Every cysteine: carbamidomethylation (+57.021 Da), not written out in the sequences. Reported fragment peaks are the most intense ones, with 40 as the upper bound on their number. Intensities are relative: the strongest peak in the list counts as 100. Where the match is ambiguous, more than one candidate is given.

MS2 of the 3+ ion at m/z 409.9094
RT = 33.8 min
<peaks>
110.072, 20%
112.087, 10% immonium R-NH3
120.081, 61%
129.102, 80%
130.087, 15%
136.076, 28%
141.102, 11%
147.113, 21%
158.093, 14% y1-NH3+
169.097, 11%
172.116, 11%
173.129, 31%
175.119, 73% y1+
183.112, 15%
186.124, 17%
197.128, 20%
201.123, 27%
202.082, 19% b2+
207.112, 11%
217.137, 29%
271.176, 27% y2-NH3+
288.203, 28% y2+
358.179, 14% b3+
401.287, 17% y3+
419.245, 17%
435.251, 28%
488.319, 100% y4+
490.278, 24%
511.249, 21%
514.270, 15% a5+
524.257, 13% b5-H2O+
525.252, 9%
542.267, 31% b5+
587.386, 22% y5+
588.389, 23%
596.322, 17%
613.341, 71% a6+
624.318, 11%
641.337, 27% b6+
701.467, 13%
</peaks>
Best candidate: NSRPSVVSLLR, confident
Calculated monoisotopic mass: 1226.7095 Da; Bonds covered: 8 of 10; Neutral mass: 1226.706 Da; Order taken from the database: N1-S2, P4-S5

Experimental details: Recorded for this sample: run type: standard. Frag. method: HCD. The peptides are synthetic standards.